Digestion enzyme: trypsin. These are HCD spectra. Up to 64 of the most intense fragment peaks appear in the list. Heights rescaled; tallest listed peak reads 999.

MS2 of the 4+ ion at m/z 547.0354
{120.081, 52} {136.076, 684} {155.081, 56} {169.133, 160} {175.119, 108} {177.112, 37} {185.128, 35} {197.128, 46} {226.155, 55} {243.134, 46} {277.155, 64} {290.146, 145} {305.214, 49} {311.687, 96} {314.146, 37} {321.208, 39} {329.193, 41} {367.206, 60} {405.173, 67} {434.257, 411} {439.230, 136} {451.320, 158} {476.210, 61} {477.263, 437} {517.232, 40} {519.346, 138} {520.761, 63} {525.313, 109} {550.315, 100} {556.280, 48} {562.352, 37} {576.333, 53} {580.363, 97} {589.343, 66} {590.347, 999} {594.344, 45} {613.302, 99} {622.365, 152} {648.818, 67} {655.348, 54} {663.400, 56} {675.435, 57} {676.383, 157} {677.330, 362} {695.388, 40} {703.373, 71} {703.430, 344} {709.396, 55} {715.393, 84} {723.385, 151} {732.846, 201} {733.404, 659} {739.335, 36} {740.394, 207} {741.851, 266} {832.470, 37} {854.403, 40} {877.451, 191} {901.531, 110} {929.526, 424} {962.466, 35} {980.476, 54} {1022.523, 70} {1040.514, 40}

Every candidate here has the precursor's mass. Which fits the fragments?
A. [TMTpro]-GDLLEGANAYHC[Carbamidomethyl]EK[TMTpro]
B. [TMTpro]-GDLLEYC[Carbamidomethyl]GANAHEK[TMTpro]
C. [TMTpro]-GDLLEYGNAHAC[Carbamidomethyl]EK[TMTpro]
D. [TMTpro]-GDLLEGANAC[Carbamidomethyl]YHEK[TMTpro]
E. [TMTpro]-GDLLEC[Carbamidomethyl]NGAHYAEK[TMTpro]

Option A: [TMTpro]-GDLLEGANAYHC[Carbamidomethyl]EK[TMTpro]. Tally of matched b and y ions: 16 for A, 8 for B, 10 for C, 13 for D and 8 for E.

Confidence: 99%
Fragment matches: 136.076 is Imm-Y; 243.134 is int(LE); 305.214 is intact tag; 314.146 is int(GANA); 439.230 is y4²⁺; 451.320 is y1; 477.263 is b2; 520.761 is y5²⁺; 556.280 is y6²⁺; 562.352 is a3; 580.363 is y2; 590.347 is b3; 613.302 is y7²⁺; 648.818 is y8²⁺; 675.435 is a4; 677.330 is y9²⁺; 703.430 is b4; 732.846 is y10-H2O²⁺; 740.394 is y3; 741.851 is y10²⁺; 832.470 is b5; 877.451 is y4; 1040.514 is y5